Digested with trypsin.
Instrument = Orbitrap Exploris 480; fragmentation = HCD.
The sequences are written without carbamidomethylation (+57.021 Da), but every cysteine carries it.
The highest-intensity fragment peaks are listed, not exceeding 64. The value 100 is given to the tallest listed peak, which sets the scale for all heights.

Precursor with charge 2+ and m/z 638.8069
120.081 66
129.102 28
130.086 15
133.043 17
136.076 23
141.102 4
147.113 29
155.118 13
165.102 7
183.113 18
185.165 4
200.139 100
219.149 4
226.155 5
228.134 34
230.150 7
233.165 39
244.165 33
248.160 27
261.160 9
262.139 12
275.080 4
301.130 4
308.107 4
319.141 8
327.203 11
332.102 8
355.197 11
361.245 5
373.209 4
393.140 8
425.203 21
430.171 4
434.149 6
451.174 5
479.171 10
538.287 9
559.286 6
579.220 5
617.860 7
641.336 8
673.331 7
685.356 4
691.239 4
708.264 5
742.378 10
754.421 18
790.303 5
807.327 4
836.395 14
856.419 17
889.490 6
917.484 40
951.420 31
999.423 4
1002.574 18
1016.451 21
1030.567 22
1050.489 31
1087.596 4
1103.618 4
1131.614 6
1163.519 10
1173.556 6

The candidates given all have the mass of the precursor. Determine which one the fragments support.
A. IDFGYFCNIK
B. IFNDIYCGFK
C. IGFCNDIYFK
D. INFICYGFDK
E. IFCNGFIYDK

E; IFCNGFIYDK. b and y ions matched in the spectrum: 2 for A, 4 for B, 3 for C, 4 for D and 10 for E.

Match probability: 99%
Peak identities: 147.113 y(1), 262.139 y(2), 425.203 y(3), 538.287 y(4), 685.356 y(5), 742.378 y(6), 856.419 y(7), 1016.451 y(8), 1163.519 y(9), 261.160 b(2), 129.102 y(1)-H2O, 130.086 y(1)-NH3, 999.423 y(8)-NH3, 233.165 a(2), 319.141 internal NGF, 332.102 internal CNG, 479.171 internal FCNG, 120.081 imm. F, 133.043 imm. C(cam), 136.076 imm. Y